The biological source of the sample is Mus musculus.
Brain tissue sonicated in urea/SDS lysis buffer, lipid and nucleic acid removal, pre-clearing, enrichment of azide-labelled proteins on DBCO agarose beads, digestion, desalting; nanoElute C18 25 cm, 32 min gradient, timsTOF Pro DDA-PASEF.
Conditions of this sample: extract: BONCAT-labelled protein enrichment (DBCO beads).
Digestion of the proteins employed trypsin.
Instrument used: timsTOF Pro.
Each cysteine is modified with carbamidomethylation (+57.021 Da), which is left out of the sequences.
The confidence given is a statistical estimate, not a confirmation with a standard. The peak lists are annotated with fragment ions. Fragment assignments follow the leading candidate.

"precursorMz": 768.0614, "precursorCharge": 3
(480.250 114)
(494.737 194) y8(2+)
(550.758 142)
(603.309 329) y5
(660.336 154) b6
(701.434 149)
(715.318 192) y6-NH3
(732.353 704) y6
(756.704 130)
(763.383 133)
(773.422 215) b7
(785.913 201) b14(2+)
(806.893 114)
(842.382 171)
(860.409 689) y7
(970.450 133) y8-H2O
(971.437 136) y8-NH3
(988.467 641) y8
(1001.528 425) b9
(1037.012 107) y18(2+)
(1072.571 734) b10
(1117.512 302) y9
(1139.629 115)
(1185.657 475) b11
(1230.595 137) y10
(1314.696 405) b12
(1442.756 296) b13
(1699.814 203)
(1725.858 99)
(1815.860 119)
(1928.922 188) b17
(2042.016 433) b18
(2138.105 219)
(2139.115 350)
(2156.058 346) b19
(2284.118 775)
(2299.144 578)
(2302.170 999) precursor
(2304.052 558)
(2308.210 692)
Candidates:
1. KTPM[+31.9898]GIILDALEQQEDNINK, good
Mods: dioxidation on M4
Molecular formula: C97H164N26O36S
Monoisotopic mass: 2301.1522 Da
Intensity explained: 64%
Protein: PRA1 family protein 3 (Arl6ip5, Q8R5J9)
Location: 159-178
Measured neutral mass: 2301.162 Da